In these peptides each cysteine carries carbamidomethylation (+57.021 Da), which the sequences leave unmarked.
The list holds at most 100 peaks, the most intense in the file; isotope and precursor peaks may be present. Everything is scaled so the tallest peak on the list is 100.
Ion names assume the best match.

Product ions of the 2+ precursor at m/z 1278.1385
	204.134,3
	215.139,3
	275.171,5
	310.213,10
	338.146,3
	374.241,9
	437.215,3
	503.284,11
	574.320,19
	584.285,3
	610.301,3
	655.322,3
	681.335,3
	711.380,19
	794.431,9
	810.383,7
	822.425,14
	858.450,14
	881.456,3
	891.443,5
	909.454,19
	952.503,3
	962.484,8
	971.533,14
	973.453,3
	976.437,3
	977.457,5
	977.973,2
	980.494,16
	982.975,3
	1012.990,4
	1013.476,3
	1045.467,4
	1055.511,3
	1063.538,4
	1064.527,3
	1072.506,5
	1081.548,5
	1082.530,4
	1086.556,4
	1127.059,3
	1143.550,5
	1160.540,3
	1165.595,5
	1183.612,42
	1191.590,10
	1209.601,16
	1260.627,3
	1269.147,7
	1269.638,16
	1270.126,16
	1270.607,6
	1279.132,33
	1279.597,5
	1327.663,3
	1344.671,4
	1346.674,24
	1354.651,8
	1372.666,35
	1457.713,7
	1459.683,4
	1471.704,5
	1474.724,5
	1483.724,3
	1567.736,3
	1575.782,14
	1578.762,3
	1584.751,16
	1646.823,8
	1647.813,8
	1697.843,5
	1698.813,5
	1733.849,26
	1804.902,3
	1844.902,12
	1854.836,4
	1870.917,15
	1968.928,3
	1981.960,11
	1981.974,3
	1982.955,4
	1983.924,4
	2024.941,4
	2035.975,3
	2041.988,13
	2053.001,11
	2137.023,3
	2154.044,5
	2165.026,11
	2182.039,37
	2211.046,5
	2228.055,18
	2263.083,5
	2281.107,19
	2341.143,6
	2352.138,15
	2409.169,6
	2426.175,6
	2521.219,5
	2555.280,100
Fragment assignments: 204.134 (y2), 215.139 (b2), 275.171 (y3), 310.213 (b3-H2O), 338.146 (internal-HAE), 374.241 (y4), 437.215 (internal-HAEV), 503.284 (y5), 574.320 (y6), 610.301 (internal-PDIFH), 681.335 (internal-PDIFHA), 711.380 (y7), 794.431 (a7), 822.425 (b7), 858.450 (y8), 891.443 (b8-H2O), 909.454 (b8), 952.503 (a9), 962.484 (b9-H2O), 971.533 (y9), 980.494 (b9), 982.975 (b17-NH3(2+)), 1063.538 (b10-H2O), 1064.527 (b10-NH3), 1081.548 (b10), 1086.556 (y10), 1165.595 (y11-H2O), 1183.612 (y11), 1191.590 (b11-H2O), 1209.601 (b11), 1269.147 (precursor-H2O(2+)), 1269.638 (precursor-NH3(2+)), 1344.671 (a12), 1346.674 (y12), 1354.651 (b12-H2O), 1372.666 (b12), 1457.713 (y13-NH3), 1474.724 (y13), 1575.782 (y14), 1584.751 (b14), 1646.823 (y15), 1647.813 (y15+i), 1697.843 (b15), 1733.849 (y16), 1844.902 (b16), 1870.917 (y17), 1981.960 (b17), 1982.955 (b17+i), 2024.941 (y19-NH3), 2035.975 (b18-NH3), 2041.988 (y19), 2053.001 (b18), 2154.044 (a19), 2165.026 (b19-NH3), 2182.039 (b19), 2211.046 (y20-NH3), 2228.055 (y20), 2263.083 (b20-H2O), 2281.107 (b20), 2341.143 (y21), 2352.138 (b21), 2409.169 (b22), 2555.280 (precursor)
Candidates:
1) LTIWGNHSATQYPDIFHAEVAGK, high, 99%
Modified residues: none
Theoretical neutral mass: 2554.2605 Da
Precursor error: +0.8 ppm
Intensity explained: 81%
Backbone bonds with an ion: 20 of 22
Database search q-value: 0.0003
Protein match: Malate dehydrogenase (mdh1, A0ABY3Z0G5)
Position in protein: 182-204
Order not fixed by the main ion series: L1-T2, G5-N6

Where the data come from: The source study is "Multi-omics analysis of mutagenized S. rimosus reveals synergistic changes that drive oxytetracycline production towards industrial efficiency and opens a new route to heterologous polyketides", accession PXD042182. Derived from Streptomyces rimosus subsp. rimosus. The protein sample was treated with trypsin for digestion. The mass spectrometer was Q Exactive HF. The peak lists were processed by MaxQuant, which moves fragments of known charge to their 1+ m/z.